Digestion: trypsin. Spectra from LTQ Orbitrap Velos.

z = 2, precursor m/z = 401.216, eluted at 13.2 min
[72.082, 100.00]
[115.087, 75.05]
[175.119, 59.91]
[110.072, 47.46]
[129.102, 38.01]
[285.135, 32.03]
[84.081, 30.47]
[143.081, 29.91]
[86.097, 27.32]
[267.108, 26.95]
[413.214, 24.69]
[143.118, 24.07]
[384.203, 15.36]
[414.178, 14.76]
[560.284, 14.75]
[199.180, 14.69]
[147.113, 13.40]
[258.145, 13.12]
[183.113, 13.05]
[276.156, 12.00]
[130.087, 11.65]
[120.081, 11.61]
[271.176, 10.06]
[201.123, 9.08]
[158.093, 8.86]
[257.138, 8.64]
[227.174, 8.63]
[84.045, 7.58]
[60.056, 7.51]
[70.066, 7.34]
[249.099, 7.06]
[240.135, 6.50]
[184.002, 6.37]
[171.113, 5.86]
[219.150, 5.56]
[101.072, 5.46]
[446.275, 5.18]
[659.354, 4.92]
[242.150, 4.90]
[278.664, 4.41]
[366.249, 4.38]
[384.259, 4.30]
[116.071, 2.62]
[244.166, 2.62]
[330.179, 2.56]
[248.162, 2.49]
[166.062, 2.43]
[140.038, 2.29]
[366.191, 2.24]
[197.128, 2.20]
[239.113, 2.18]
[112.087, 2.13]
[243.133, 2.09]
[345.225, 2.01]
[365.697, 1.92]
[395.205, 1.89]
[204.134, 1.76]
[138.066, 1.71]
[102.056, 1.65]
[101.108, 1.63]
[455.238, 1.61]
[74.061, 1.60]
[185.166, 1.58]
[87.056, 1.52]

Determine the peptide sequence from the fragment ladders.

A precursor at m/z 401.216 with charge 2+ means a neutral mass of 800.417 Da.

y series, C-terminal end first, starting from the mass of water plus a proton (19.018):
y1 147.113: +128.095 = K
y2 276.156: +129.043 = E
y3 413.214: +137.058 = H
y4 560.284: +147.070 = F
y5 659.354: +99.070 = V
Beyond the last y ion, up to the whole peptide (MH+): 142.07 = a mass that would fit A + A

Take a proton (1.007) as the start and read the b series from the N-terminus:
b2 143.081: +142.074 = a mass that would fit A + A
b3 242.150: +99.069 = V

Putting the steps together: <gap 142.074>VFHEK. This is not a full sequence.

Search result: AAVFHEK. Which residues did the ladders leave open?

142.074 = AA (calculated 142.074)
Total: 800.418 Da calculated, 800.417 Da from the precursor.

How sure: 0.99
Peak annotations:
Imm-V	72.082
a2+	115.087
Imm-H	110.072
y1-H2O+	129.102
internal FH	285.135
Imm-K-NH3	84.081
b2+	143.081
internal HE	267.108
y3+	413.214
internal AV-CO	143.118
internal VFH	384.203
internal FHE	414.178
y4+	560.284
y1+	147.113
y2-H2O+	258.145
y2+	276.156
y1-NH3+	130.087
Imm-F	120.081
internal FH-CO	257.138
Imm-E-H2O	84.045
internal HE-H2O	249.099
internal AV	171.113
y5+	659.354
b3+	242.150
y5++	330.179
internal HE-CO	239.113
y6++	365.697
y3-H2O+	395.205
Imm-E	102.056
Imm-K	101.108
internal AVFH	455.238